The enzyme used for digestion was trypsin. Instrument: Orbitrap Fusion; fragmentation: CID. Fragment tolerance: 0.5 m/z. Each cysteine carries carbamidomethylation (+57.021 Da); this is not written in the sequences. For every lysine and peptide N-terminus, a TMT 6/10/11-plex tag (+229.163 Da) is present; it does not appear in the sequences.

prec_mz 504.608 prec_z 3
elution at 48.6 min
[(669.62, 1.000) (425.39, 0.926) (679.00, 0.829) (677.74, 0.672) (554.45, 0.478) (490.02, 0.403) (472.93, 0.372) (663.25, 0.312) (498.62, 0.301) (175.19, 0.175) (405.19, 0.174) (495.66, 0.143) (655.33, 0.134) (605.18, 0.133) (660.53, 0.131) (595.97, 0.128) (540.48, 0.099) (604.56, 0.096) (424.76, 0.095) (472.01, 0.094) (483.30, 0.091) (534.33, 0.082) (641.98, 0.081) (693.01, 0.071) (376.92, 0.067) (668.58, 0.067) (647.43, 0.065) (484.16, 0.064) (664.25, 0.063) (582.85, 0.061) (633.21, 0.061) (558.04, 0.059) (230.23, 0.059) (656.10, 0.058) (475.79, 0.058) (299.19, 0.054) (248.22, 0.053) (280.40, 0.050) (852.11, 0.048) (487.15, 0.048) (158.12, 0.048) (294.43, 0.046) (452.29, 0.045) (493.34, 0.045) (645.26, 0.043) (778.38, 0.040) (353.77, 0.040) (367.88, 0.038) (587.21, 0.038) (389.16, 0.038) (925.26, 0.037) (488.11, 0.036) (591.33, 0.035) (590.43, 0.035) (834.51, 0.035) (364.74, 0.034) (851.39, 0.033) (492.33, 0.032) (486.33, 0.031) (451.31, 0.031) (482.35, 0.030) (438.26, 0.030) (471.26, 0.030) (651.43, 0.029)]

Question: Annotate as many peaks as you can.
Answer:
y1 +R: 175.19
y3 +TE: 405.19
y4 +E: 534.33
y5 +E: 663.25
y6 +D: 778.38
b3 2+ +KFD: 425.39
b4 2+ +E: 490.02
b5 2+ +E: 554.45
b6 2+ +T: 605.18
b7 2+ +E: 669.62
y1-NH3: 158.12
b6-H2O 2+: 595.97
b7-H2O 2+: 660.53
p-H2O 3+: 498.62
y5 13C: 664.25

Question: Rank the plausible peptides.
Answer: KFDEETER [very strong, 99%]

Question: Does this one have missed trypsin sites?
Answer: Total missed: 1 (after K1).

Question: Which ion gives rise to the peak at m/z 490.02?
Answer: The peak at m/z 490.02 is the ion b4 2+, which here means the first 4 residues (KFDE), charge 2+.

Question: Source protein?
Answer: WD repeat protein (PAPYR_5491, A0ABQ8UHM2), residues 879 to 886.